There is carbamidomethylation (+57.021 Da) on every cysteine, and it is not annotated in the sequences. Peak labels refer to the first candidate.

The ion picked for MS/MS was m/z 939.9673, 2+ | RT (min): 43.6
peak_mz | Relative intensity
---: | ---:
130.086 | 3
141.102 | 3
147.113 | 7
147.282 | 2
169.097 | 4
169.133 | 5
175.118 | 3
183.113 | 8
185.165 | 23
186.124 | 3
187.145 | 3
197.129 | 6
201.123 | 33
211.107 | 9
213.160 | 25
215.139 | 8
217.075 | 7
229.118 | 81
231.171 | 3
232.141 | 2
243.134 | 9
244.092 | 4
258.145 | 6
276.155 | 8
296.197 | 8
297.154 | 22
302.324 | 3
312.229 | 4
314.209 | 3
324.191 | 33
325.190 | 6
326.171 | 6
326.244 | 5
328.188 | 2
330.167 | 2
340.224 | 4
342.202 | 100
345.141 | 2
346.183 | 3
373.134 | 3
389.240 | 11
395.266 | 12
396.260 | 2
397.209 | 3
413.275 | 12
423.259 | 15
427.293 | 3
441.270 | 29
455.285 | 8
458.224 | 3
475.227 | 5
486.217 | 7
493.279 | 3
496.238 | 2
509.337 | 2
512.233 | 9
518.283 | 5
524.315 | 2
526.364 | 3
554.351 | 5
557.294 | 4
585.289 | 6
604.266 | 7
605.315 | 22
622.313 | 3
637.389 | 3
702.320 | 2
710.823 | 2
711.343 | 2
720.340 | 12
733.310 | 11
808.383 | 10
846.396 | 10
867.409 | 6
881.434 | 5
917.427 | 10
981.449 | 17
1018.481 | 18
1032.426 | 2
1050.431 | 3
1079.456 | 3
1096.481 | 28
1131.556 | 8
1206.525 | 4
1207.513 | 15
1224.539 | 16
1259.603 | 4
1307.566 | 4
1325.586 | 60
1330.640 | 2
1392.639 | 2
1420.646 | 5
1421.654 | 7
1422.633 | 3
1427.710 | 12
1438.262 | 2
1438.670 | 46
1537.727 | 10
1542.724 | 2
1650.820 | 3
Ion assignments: 147.113 y1 +K, 276.155 y2 +E, 389.240 y3 +L, 518.283 y4 +E, 605.315 y5 +S, 720.340 y6 +D, 867.409 y7 +F, 981.449 y8 +N, 1096.481 y9 +D, 1224.539 y10 +Q, 1325.586 y11 +T, 1438.670 y12 +L, 1537.727 y13 +V, 1650.820 y14 +L, 229.118 b2 +EV, 342.202 b3 +L, 441.270 b4 +V, 554.351 b5 +L, 130.086 y1-NH3, 258.145 y2-H2O, 1079.456 y9-NH3, 1206.525 y10-H2O, 1207.513 y10-NH3, 1307.566 y11-H2O, 1420.646 y12-H2O, 1421.654 y12-NH3, 211.107 b2-H2O, 324.191 b3-H2O, 423.259 b4-H2O, 637.389 b6-H2O, 201.123 a2, 314.209 a3, 413.275 a4, 526.364 a5, 185.165 internal VL-CO, 187.145 internal LT-CO, 197.129 internal LT-H2O, 213.160 internal VL, 215.139 internal LT, 243.134 internal EL, 244.092 internal QD, 312.229 internal VLV, 326.244 internal LVL, 330.167 internal SEL, 345.141 internal TQD, 427.293 internal LVLT, 458.224 internal LTQD
Leading candidate: EVLVLTQDNFDSELEK
Confidence: almost certain
Monoisotopic mass: 1877.9258 Da; Explained intensity: 72%; Neutral mass: 1877.920 Da; Residues whose order the peaks leave open: E1-V2

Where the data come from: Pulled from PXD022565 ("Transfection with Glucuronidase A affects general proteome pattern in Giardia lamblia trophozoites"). Sampled organism(s): Giardia duodenalis assemblage B. Digestion enzyme: trypsin. Fragmentation by HCD; spectra measured on Q Exactive HF.